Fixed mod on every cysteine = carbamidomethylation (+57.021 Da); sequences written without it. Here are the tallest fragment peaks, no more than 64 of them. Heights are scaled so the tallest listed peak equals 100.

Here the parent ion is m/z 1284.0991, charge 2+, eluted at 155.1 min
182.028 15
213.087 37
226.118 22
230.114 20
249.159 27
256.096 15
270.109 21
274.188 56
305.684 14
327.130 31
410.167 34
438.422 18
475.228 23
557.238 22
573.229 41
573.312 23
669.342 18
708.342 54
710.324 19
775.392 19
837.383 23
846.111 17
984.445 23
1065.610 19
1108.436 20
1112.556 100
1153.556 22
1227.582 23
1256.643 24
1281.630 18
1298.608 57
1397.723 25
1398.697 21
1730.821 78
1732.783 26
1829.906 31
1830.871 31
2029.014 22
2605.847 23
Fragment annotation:
y9: 1112.556
b16: 1730.821
y11: 1298.608
y6: 708.342
y16: 1829.906
int. PDGG: 327.130
y8: 984.445
y10: 1227.582
b8: 837.383
b6-H2O: 557.238
int. PDG: 270.109
Rank 1: FPDGGTYVGEFVADKFEGQGQYR
Conf.: 0.90
Elemental formula: C117H163N29O37
Theoretical neutral mass: 2566.1765 Da
Precursor mass error: +2.8 ppm
Explained intensity: 41%
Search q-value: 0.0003
From protein: Flagellar radial spoke protein 1 (RSP1, Q27YU0)
Residues: 617-639
Species: Chlamydomonas reinhardtii
Observed mass: 2566.184 Da
Cleavage: one end was not made by the enzyme
Order not shown by the fragments: F1-Y7, G9-V12, G18-R23

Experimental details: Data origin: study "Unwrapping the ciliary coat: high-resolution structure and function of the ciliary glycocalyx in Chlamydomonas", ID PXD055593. This sample is of Chlamydomonas reinhardtii origin. Conditions of this sample: strain: M32; genotype: wild type; material: isolated cilia. Protease used: trypsin. Mass spectrometer Q Exactive HF, fragmentation HCD.